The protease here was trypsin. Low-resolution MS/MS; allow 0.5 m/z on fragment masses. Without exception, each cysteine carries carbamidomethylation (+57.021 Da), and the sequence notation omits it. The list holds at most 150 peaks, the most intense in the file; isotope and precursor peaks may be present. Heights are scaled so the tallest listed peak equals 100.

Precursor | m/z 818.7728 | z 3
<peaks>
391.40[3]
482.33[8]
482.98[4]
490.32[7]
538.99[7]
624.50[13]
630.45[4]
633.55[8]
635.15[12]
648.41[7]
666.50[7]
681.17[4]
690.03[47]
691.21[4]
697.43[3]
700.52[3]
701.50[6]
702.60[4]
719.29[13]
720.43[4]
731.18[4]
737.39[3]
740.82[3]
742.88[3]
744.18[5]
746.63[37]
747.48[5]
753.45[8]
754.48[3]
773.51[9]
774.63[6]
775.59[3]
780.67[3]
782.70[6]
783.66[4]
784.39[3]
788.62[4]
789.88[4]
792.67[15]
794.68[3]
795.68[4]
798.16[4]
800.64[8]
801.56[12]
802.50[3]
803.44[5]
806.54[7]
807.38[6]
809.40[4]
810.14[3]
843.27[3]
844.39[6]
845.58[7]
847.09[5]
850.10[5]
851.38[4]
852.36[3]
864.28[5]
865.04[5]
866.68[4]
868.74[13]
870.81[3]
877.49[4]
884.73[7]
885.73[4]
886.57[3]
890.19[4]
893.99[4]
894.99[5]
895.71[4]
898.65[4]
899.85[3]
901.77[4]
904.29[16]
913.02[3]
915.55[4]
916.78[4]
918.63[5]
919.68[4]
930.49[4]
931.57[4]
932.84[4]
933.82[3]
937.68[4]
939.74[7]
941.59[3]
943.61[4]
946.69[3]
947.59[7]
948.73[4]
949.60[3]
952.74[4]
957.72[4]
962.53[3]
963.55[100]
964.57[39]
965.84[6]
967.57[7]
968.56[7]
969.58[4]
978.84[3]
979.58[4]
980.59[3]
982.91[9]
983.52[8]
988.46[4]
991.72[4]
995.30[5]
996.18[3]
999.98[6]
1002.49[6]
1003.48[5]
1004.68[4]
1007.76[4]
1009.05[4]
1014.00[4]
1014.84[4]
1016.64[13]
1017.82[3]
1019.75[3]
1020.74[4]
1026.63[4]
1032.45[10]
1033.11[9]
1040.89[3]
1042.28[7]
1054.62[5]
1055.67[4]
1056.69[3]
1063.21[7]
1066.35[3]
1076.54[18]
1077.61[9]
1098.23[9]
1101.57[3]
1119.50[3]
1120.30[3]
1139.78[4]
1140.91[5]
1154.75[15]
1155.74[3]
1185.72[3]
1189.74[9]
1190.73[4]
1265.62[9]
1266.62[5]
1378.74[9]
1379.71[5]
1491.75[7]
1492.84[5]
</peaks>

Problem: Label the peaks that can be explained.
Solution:
- 753.45: y6
- 1076.54: y9 +LPI
- 1189.74: y10 +I
- 868.74: y16++
- 904.29: y17++ +A
- 982.91: y19++ +SA
- 1032.45: y20++ +V
- 490.32: b5
- 719.29: b8 +SAA
- 1265.62: b14
- 633.55: b14++
- 1378.74: b15 +I
- 690.03: b15++
- 1016.64: b21++
- 1098.23: b22++ +Y
- 1154.75: b23++ +I
- 624.50: b14-H2O++
- 482.33: y8++ or b10++
- 746.63: y14++ or b16++
- 963.55: y8 or b10
- 720.43: b8 M+1
- 754.48: y6 M+1
- 1077.61: y9 M+1
- 1190.73: y10 M+1
- 1266.62: b14 M+1
- 1379.71: b15 M+1

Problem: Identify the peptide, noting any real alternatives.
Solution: {"SFGVVSAAPFGSSAILPISWGYIK": 0.99}

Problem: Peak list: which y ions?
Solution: y6, y9, y10, y16, y17, y19 and y20.

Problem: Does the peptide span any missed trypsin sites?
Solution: Missed sites: 0.